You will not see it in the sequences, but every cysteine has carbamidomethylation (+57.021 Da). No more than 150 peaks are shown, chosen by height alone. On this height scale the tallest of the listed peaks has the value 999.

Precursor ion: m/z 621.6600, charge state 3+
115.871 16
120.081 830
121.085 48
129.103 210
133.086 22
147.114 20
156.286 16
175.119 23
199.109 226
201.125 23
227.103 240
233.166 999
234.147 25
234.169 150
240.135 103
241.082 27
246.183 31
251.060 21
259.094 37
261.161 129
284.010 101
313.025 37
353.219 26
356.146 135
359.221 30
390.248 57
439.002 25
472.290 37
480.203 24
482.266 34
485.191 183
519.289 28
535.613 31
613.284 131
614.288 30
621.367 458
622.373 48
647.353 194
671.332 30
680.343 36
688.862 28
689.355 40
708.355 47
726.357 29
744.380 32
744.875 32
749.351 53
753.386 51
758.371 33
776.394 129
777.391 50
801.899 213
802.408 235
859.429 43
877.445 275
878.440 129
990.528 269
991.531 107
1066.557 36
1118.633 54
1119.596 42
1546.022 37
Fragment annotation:
ion	m/z
y1+ +K	147.114
y2+ +S	234.147
y3+ +R	390.248
y4+ +E	519.289
y5+ +Q	647.353
y6+ +E	776.394
y7+ +T	877.445
y8+ +L	990.528
y9+ +K	1118.633
y11++ +EE	688.862
y12++ +E	753.386
y13++ +P	801.899
b2+ +FL	261.161
y1-H2O+	129.103
y7-H2O+	859.429
y11-NH3++	680.343
y12-H2O++	744.380
y12-NH3++	744.875
a2+	233.166
internal PE-CO	199.109
internal PE	227.103
internal EE-H2O	241.082
internal EE	259.094
internal PEE	356.146
internal PEEE	485.191
internal PEEEK	613.284
Imm-F	120.081
Imm-F 13C	121.085
a2+ 13C	234.169
internal PEEEK 13C	614.288
y6+ 13C	777.391
y13++ 13C	802.408
y8+ 13C	991.531
Possible peptides: {"FLPEEEKLTEQERSK": 0.90}
PTMs: none
Formula: C81H131N21O29
Theoretical neutral mass: 1861.9422 Da
Mass error: +8.6 ppm
Explained intensity: 77%
Source protein: KIF-binding protein (KIFBP, Q96EK5)
Location: 187-201
Measured neutral mass: 1861.958 Da

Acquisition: Material from Homo sapiens was analysed. Digestion was done with trypsin. MS2 fragmentation method: HCD.